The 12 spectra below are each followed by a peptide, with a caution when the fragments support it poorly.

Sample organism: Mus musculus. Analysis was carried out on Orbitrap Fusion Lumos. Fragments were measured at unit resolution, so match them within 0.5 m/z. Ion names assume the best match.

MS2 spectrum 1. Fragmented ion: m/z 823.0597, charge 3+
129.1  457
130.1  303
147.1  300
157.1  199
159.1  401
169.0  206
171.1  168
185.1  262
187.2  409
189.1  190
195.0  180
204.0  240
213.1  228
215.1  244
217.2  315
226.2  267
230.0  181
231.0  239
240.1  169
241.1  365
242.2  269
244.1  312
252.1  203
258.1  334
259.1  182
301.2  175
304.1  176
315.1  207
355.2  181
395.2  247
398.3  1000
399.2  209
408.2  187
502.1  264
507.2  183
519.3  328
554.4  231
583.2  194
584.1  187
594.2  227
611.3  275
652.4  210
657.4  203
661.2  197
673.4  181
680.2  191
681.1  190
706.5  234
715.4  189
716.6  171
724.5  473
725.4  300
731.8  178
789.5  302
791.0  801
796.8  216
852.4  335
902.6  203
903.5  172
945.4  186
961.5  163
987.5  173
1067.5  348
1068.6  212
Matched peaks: 147.1: y_1 +K, 244.1: y_2 +P, 301.2: y_3 +G, 398.3: y_4 +P, 789.5: y_7 +HSS[Phospho], 395.2: y_7^2, 217.2: b_2 +SE, 304.1: b_3 +S, 611.3: b_6 +VAH, 724.5: b_7 +L, 852.4: b_8 +Q, 1067.5: b_10 +SQ, 129.1: y_1-18, 226.2: y_2-18, 554.4: y_6-98, 706.5: b_7-18, 189.1: a_2, 652.4: y_6 or y_12^2, 399.2: y_4 M+1, 1068.6: b_10 M+1
Plausible peptides:
1) SESVAHLQSQPSLNSIHSS[Phospho]PGPK	more likely than not, 75%
2) SESVAHLQSQPSLNSIHS[Phospho]SPGPK	less likely, 25%
The peaks do not settle the modification site.
From protein: Kalirin (Kalrn, A2CG49)
Residues: 1711-1733
Species: Mus musculus

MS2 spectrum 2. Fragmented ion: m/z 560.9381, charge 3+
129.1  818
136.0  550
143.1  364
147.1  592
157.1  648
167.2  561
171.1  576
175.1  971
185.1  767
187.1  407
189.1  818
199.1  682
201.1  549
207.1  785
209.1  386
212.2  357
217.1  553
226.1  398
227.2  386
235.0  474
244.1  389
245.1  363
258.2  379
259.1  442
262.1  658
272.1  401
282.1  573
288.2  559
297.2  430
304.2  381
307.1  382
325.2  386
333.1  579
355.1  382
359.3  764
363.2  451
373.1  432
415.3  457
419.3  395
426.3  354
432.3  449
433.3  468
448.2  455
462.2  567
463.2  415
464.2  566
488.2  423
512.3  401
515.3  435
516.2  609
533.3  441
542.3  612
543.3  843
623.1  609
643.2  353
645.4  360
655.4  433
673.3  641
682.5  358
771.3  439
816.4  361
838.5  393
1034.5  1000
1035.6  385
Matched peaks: no ion series assigned
Plausible peptides: not identified

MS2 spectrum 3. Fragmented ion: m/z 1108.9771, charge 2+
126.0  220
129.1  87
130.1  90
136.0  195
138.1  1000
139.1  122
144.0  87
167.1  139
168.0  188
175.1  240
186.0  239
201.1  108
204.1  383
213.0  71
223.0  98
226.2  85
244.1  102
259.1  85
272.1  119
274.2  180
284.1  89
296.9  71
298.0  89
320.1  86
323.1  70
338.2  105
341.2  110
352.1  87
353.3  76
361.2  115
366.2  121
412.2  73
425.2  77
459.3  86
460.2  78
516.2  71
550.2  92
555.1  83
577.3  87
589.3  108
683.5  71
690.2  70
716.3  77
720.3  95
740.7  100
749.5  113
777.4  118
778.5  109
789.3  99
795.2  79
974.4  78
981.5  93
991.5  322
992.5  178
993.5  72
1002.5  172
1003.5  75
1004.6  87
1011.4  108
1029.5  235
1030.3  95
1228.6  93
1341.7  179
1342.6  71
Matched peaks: no ion series assigned
Plausible peptides: none found

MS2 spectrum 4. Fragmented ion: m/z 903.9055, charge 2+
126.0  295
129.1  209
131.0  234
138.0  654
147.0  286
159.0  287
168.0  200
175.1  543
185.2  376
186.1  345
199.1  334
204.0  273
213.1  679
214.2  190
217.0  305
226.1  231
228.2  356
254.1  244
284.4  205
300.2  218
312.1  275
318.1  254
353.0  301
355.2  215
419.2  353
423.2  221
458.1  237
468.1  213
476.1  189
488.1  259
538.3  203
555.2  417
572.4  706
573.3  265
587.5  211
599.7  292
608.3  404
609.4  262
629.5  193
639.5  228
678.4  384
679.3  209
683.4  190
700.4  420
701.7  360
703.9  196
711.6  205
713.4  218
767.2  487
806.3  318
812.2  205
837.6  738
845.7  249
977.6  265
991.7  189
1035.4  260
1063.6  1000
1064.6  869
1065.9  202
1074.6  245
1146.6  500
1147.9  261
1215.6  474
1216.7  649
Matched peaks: 175.1: y_1 +R, 572.4: y_6, 700.4: y_7 +Q, 837.6: y_8 +H, 419.2: y_8^2, 1063.6: y_10 +PE, 159.0: b_2 +SA, 476.1: b_5 +SET, 703.9: b_14^2, 683.4: y_7-17, 1146.6: y_11-98, 228.2: b_3-18, 711.6: b_15-98^2, 131.0: a_2, 573.3: y_6 M+1
Plausible peptides:
1) SASETST[Phospho]PEHQGGGLLR	more likely than not, 80%
2) SASETS[Phospho]TPEHQGGGLLR	less likely, 10%
3) SASET[Phospho]STPEHQGGGLLR	less likely, 5%
The peaks do not settle the modification site.
From protein: Fibronectin type III domain-containing protein 5 (Fndc5, Q8K4Z2)
Residues: 221-237
Species: Mus musculus

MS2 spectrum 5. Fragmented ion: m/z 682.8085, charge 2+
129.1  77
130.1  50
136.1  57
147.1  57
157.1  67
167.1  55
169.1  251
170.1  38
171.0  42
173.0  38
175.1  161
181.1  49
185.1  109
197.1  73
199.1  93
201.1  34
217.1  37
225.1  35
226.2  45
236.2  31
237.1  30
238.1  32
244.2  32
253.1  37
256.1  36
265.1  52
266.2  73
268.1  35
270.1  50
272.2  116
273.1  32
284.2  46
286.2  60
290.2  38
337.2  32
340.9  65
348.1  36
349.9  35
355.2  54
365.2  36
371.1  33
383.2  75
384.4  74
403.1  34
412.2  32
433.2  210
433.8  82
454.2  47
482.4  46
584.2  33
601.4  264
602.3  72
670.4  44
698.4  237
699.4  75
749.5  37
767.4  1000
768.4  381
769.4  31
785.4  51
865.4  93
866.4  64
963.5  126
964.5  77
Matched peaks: 175.1: y_1 +R, 290.2: y_2 +D, 601.4: y_5 +PTL, 865.4: y_7 +PS[Phospho], 433.2: y_7^2, 217.1: b_2 +ES, 272.2: y_2-18, 670.4: y_6-98, 767.4: y_7-98, 963.5: y_9-98, 199.1: b_2-18, 286.2: b_3-18, 383.2: b_4-18, 602.3: y_5 M+1
Plausible peptides:
1) ESSPVPS[Phospho]PTLDR	almost certain, 98%
Calculated mass: 1363.6021 Da
Explained intensity: 43%
From protein: Spectrin beta chain, non-erythrocytic 1 (Sptbn1, Q62261)
Residues: 2162-2173
Species: Mus musculus

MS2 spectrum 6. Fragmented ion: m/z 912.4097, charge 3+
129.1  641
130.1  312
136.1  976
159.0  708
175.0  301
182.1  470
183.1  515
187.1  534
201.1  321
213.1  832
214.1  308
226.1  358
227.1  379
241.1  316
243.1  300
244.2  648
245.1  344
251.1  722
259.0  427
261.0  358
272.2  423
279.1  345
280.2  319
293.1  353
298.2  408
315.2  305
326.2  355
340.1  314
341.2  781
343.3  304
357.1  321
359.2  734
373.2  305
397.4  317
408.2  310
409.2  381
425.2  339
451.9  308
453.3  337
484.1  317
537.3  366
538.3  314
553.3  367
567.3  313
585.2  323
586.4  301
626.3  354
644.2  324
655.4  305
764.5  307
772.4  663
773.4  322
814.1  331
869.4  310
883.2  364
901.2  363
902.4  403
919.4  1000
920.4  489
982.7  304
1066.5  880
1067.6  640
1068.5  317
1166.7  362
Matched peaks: no ion series assigned
Plausible peptides: no confident match

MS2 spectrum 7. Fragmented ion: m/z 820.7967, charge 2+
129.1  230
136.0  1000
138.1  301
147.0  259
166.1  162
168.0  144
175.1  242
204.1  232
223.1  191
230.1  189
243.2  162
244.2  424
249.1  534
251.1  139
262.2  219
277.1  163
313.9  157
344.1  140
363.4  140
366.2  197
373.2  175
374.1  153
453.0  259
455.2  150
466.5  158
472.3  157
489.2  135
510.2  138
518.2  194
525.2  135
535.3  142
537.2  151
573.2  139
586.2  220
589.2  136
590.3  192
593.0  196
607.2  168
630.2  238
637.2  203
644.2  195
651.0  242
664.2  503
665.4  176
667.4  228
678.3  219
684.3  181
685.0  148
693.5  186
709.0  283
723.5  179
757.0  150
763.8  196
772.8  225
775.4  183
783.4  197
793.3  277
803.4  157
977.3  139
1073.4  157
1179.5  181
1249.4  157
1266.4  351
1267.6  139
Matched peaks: 147.0: y_1 +K, 262.2: y_2 +D, 607.2: y_5 +SEE, 664.2: y_6 +G, 793.3: y_7 +E, 277.1: b_2 +IY, 129.1: y_1-18, 373.2: y_3-18, 589.2: y_5-18, 1179.5: y_11-98, 1266.4: y_12-98, 249.1: a_2, 590.3: y_11-98^2 or y_5-17, 977.3: b_8 or y_9-98, 136.0: immonium Y, 665.4: y_6 M+1, 1267.6: y_12-98 M+1
Plausible peptides:
1) IYSSDS[Phospho]DEGSEEDK	about even, 45%
2) IYSS[Phospho]DSDEGSEEDK	about even, 40%
3) IYS[Phospho]SDSDEGSEEDK	less likely, 15%
The peaks do not settle the modification site.
From protein: RNA polymerase-associated protein LEO1 (Leo1, Q5XJE5)
Residues: 606-619
Species: Mus musculus

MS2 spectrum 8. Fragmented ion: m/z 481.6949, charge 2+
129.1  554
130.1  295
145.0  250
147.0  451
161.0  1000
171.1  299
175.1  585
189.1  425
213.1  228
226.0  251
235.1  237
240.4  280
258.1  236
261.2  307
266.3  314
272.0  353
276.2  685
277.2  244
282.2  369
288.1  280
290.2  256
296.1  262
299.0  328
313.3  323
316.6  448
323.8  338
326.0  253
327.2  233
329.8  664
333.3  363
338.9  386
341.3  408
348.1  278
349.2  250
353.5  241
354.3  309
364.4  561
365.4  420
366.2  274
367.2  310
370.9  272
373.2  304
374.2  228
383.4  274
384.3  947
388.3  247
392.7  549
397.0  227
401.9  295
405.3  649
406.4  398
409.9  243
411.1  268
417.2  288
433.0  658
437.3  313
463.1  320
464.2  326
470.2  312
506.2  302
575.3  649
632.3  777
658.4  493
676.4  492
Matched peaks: 175.1: y_1 +R, 276.2: y_2 +T, 405.3: y_3 +E, 506.2: y_4 +T, 189.1: b_2 +TS, 290.2: b_3 +T, 258.1: y_2-18, 575.3: y_5-98, 676.4: y_6-98, 171.1: b_2-18, 161.0: a_2, 433.0: p-98^2
Plausible peptides:
1) TSTS[Phospho]TETR	highly likely, 95%
Calculated mass: 961.3754 Da
Explained intensity: 26%
From protein: Ribosomal protein S6 kinase alpha-5 (Rps6ka5, Q8C050)
Residues: 813-820
Species: Mus musculus

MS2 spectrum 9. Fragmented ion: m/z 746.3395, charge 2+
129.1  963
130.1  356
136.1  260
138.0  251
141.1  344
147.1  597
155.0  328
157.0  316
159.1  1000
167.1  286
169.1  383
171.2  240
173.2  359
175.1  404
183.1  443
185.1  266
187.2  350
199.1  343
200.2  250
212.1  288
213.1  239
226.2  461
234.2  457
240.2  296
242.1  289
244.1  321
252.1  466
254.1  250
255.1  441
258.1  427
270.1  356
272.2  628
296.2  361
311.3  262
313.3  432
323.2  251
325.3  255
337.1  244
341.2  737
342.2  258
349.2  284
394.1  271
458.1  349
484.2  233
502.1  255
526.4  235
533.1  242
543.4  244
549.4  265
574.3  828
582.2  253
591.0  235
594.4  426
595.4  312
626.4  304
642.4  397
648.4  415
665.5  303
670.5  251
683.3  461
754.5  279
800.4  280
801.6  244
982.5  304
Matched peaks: 147.1: y_1 +K, 234.2: y_2 +S, 349.2: y_3 +D, 574.3: y_5 +PQ, 800.4: y_7 +PE, 484.2: y_8^2 +S[Phospho], 169.1: b_2 +AP, 270.1: b_3 +T, 341.2: b_4 +A, 129.1: y_1-18, 982.5: y_9-98, 323.2: b_4-18, 394.1: b_5-18, 594.4: b_7-98, 141.1: a_2, 242.1: a_3
Plausible peptides:
1) APTAALS[Phospho]PEPQDSK	almost certain, 99%
Calculated mass: 1490.6654 Da
Explained intensity: 30%

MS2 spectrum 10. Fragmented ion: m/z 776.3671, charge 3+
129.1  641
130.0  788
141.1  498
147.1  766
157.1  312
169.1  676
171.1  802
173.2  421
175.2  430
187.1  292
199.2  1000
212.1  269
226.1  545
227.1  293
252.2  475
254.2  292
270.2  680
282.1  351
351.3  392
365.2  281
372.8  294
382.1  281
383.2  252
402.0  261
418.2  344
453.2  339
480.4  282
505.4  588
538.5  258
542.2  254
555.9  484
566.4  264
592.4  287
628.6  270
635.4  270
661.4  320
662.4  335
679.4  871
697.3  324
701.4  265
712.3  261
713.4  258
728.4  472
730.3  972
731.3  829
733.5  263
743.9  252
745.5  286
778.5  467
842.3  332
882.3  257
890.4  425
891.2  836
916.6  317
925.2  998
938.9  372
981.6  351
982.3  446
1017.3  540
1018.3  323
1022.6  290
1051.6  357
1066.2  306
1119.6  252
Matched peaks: no ion series assigned
Plausible peptides: unassigned

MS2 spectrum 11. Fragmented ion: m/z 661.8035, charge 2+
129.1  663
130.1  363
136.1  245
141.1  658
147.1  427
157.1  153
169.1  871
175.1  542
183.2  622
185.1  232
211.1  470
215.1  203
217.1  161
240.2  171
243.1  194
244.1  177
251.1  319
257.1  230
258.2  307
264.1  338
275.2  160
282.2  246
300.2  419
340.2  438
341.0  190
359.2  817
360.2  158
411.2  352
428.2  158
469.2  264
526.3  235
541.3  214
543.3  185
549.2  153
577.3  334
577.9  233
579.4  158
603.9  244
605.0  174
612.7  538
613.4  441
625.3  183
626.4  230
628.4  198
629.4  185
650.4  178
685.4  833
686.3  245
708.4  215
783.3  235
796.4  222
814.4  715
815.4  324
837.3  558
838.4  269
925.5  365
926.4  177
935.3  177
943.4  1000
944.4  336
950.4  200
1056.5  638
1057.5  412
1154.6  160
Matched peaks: 175.1: y_1 +R, 359.2: y_3 +PS, 526.3: y_4 +S[Phospho], 783.3: y_7 +GSL, 1154.6: y_10 +LEE, 577.9: y_10^2, 626.4: y_11^2 +P, 169.1: b_2 +AP, 282.2: b_3 +L, 411.2: b_4 +E, 157.1: y_1-18, 428.2: y_4-98, 541.3: y_5-98, 628.4: y_6-98, 708.4: y_6-18, 685.4: y_7-98, 814.4: y_8-98, 943.4: y_9-98, 1056.5: y_10-98, 579.4: b_6-18, 141.1: a_2, 612.7: p-98^2, 360.2: y_3 M+1, 686.3: y_7-98 M+1, 815.4: y_8-98 M+1, 944.4: y_9-98 M+1, 1057.5: y_10-98 M+1
Plausible peptides:
1) APLEEGSLS[Phospho]PSR	highly likely, 95%
Calculated mass: 1321.5915 Da
Explained intensity: 51%
From protein: Raftlin-2 (Rftn2, Q8CHX7)
Residues: 444-455
Species: Mus musculus

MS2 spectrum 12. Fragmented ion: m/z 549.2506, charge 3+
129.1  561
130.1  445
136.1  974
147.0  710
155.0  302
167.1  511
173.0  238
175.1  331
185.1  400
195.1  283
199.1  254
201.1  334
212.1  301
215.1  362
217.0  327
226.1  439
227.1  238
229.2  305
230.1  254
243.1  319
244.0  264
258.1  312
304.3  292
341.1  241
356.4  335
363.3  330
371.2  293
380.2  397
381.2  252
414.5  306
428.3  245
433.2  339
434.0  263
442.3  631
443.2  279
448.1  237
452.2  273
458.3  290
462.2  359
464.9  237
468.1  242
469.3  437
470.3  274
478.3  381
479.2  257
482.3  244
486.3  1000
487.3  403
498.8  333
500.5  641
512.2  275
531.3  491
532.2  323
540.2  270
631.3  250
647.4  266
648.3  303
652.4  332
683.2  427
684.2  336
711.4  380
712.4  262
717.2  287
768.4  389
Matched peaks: no ion series assigned
Plausible peptides: unknown